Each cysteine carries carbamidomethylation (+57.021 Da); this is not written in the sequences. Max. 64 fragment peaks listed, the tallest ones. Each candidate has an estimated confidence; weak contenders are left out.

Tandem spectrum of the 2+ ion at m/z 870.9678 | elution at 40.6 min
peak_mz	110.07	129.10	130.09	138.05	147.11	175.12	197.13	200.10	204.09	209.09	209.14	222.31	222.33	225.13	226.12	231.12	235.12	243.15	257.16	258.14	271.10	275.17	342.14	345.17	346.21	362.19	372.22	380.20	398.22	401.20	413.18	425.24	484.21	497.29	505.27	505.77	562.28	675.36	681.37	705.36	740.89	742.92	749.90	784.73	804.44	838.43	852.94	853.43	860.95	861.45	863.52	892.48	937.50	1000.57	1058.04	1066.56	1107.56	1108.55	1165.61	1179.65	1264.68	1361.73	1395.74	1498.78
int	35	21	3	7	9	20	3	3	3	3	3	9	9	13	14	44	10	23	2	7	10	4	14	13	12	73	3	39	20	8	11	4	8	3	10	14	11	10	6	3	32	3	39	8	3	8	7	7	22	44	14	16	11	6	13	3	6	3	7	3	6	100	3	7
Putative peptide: NKHPVEVVYLSEAQK
Estimated confidence: firm
PTMs: none | Calculated mass: 1739.9206 Da | Matched intensity: 60% | Bond coverage: 12 of 14 | Protein: Putative pre-mRNA-splicing factor ATP-dependent RNA helicase DHX32 (DHX32, Q7L7V1) | Protein positions: 239-253 | Organism: Homo sapiens
Ion assignments: 1361.73 = y12 | 362.19 = b3-H2O | 380.20 = b3 | 749.90 = y13++ | 110.07 = immonium H | 740.89 = y13-H2O++ | 243.15 = b2 | 129.10 = y1-H2O | 226.12 = b2-NH3 | 225.13 = b2-H2O | 346.21 = y3 | 562.28 = y5 | 937.50 = y8 | 235.12 = HP internal | 675.36 = y6 | 147.11 = y1 | 838.43 = y7 | 401.20 = LSEA internal | 1165.61 = y10 | 258.14 = y2-NH3 | 1498.78 = y13 | 681.37 = y12++ | 1264.68 = y11 | 275.17 = y2 | 425.24 = PVEV internal | 1066.56 = b9 | 1395.74 = b12 | 705.36 = b6 | 1179.65 = b10 | 130.09 = y1-NH3 | 804.44 = b7 | 200.10 = AQ internal | 197.13 = PV internal | 257.16 = y2-H2O
Probable co-eluting peptide: LFHVSEDPSDLNEKHPNLVHKR, 3+, precursor 871.12. Ions: 175.12 = y1 | 398.22 = b3 | 497.29 = b4 | 863.52 = y7 | 1000.57 = y8

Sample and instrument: The sample originates from Homo sapiens. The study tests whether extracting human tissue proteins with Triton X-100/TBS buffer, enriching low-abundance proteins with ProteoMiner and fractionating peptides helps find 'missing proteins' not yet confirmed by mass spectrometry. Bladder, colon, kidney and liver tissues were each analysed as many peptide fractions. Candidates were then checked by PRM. Recorded for this sample: material: kidney tissue; method: LC-MS/MS, Q Exactive HF. Cleaved with trypsin. Fragmentation method: HCD.